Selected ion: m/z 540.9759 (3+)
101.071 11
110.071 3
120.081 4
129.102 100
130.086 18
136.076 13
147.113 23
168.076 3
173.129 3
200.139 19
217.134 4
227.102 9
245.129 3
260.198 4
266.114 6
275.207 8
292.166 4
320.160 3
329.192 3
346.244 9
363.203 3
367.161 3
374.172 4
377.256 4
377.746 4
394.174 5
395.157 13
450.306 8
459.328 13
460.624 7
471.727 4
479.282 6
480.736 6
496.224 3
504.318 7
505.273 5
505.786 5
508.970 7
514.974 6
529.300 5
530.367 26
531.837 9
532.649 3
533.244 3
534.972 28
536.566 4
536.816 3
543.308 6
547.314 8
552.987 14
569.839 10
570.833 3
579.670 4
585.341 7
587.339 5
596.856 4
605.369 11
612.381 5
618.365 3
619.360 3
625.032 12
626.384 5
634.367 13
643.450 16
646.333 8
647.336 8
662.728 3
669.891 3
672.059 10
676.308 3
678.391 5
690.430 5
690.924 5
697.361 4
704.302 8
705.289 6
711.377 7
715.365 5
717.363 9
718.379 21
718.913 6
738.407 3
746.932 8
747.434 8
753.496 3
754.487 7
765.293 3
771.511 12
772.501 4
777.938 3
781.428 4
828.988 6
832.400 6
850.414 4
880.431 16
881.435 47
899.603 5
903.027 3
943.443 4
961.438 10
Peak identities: y1+ +K = 147.113, y2+ +K = 275.207, y3+ +A = 346.244, y4+ +L = 459.328, y5+ +A = 530.367, y6+ +L = 643.450, y7+ +Q = 771.511, y8+ +K = 899.603, y8++ = 450.306, y9++ +Y = 531.837, y10++ +F = 605.369, y11++ +E = 669.891, y12+++ +P = 479.282, y13++ +G = 746.932, b7+ = 850.414, y1-H2O+ = 129.102, y1-NH3+ = 130.086, y7-NH3+ = 754.487, y7-NH3++ = 377.746, y10-NH3++ = 596.856, y13-NH3++ = 738.407, b2-H2O+ = 168.076, b3-NH3+ = 266.114, b4-H2O+ = 394.174, b4-NH3+ = 395.157, b6-H2O+ = 704.302, b6-NH3+ = 705.289, b7-H2O+ = 832.400, b8-NH3+ = 961.438, b8-H2O++ = 480.736, a1+ = 101.071, prec-H2O+++ = 534.972, internal-PEF = 374.172, immonium F = 120.081, immonium Y = 136.076, y13++ isotope = 747.434
Proposed peptide: QGPEFYKQLALAKK [very strong, 99%]
Calculated mass: 1619.9035 Da; Share of listed intensity explained: 51%; Backbone bonds with an ion: 13 of 13; Organism: Akkermansia muciniphila

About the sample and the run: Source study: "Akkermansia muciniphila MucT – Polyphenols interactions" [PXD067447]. The biological material was derived from Akkermansia muciniphila ATCC BAA-835. Sample conditions: strain: MucT (ATCC BAA-835); material: cells; medium: basal medium; treatment: vehicle control; time: 21 h. Proteolytic enzyme: trypsin. Peptides were fragmented with HCD and the spectra were recorded on Orbitrap Exploris 480.